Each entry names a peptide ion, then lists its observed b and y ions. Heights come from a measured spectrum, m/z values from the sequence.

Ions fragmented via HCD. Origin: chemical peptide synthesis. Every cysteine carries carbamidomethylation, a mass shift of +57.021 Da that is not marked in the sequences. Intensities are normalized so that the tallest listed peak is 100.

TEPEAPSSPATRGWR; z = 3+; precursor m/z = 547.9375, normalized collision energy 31
<pre>
[175.12, 3] [y1]
[231.10, 17] [b2]
[418.22, 1] [y3]
[422.23, 1] [y7^2+]
[457.19, 1] [b4]
[465.75, 2] [y8^2+]
[509.26, 4] [y9^2+]
[528.23, 1] [b5]
[557.79, 81] [y10^2+]
[593.31, 87] [y11^2+]
[657.83, 38] [y12^2+]
[706.36, 100] [y13^2+]
[770.88, 1] [y14^2+]
[843.46, 1] [y7]
[1114.58, 1] [y10]
</pre>

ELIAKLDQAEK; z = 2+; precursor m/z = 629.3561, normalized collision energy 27
<pre>
[147.11, 26] [y1]
[243.13, 88] [b2]
[276.16, 12] [y2]
[347.19, 10] [y3]
[356.22, 30] [b3]
[416.23, 12] [y7^2+]
[427.26, 12] [b4]
[451.75, 24] [y8^2+]
[475.25, 29] [y4]
[491.78, 1] [b9^2+]
[508.29, 99] [y9^2+]
[555.35, 3] [b5]
[556.30, 6] [b10^2+]
[564.83, 35] [y10^2+]
[590.28, 28] [y5]
[668.43, 9] [b6]
[703.36, 63] [y6]
[783.46, 16] [b7]
[831.46, 56] [y7]
[902.49, 100] [y8]
[911.52, 4] [b8]
[982.56, 6] [b9]
[1015.58, 39] [y9]
[1111.60, 11] [b10]
[1128.66, 1] [y10]
</pre>

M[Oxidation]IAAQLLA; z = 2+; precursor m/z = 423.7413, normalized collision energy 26
<pre>
[203.14, 28] [y2]
[261.13, 11] [b2]
[332.16, 14] [b3]
[403.20, 12] [b4]
[531.26, 96] [b5]
[644.34, 100] [b6]
</pre>